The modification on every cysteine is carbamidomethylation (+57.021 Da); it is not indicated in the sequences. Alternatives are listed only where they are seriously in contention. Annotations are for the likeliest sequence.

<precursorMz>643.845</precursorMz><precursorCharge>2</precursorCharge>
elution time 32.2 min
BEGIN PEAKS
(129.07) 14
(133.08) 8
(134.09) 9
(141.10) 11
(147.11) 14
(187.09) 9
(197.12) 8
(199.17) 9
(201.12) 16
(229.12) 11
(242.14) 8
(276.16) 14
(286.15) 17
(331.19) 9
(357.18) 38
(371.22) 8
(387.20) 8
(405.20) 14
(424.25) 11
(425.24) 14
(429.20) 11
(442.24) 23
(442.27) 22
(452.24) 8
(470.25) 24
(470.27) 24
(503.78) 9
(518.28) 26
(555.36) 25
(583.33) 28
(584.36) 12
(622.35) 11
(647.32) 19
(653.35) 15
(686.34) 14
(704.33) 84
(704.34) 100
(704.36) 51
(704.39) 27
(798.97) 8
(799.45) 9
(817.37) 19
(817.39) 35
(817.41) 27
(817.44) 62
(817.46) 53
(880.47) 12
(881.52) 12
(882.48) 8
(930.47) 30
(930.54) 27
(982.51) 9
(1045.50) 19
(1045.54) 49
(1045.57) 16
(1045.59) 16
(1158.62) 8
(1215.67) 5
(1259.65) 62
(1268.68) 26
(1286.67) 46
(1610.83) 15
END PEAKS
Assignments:
y1 147.11
b4 357.18
y3 405.20
y4 518.28
b6 583.33
b7-H2O 622.35
y5 647.32
y6-H2O 686.34
y6 704.34
y7 817.44
b9 882.48
y9 1045.54
y10 1158.62
y11 1215.67
Putative peptide: AGLDLLGEIEEK
Match confidence: confident, 99%
Intensity explained: 29%; Precursor neutral mass: 1285.675 Da; Residues whose order the peaks leave open: none

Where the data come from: The sample under study is from Opisthorchis viverrini. Conditions of this sample: material: extracellular vesicles pelleting at 15,000 g (microvesicles); extract: EV cargo (luminal) proteins. Enzyme used for proteolysis: trypsin. Recorded on TripleTOF 6600.